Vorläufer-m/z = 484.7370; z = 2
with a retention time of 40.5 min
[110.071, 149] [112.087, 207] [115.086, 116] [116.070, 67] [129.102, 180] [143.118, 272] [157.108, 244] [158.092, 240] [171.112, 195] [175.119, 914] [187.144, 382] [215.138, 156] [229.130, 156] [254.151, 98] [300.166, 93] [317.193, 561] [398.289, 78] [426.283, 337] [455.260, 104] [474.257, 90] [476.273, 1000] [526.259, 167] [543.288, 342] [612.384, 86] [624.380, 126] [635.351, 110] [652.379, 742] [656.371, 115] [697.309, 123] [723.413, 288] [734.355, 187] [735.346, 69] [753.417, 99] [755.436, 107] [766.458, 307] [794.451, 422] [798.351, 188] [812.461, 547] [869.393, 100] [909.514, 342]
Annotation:
y1	175.119
a2	143.118
y1-H2O	157.108
y1-NH3	158.092
immonium R-NH3	112.087
b2	171.112
y6	798.351
y6-CH4SO	734.355
y5	697.309
y7	869.393
b3-H2O	254.151
Proposed sequence: VATNNFM(ox)R
Confidence: firm, 99%
PTMs: oxidation on M7
Calculated mass: 967.4546 Da
Bonds covered: 4 of 7
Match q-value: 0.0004
Residues whose order the peaks leave open: N4-M7
Probable second peptide in the scan: RGVIPEAAR (2+, m/z 484.79): y3 317.193, b4 426.283, y5 543.288, b6 652.379, y6 656.371, b7 723.413, y7 755.436, b8 794.451, y8 812.461

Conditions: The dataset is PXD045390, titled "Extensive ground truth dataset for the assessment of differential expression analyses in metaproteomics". Digested with trypsin. Instrument: Orbitrap Exploris 480; fragmentation: HCD.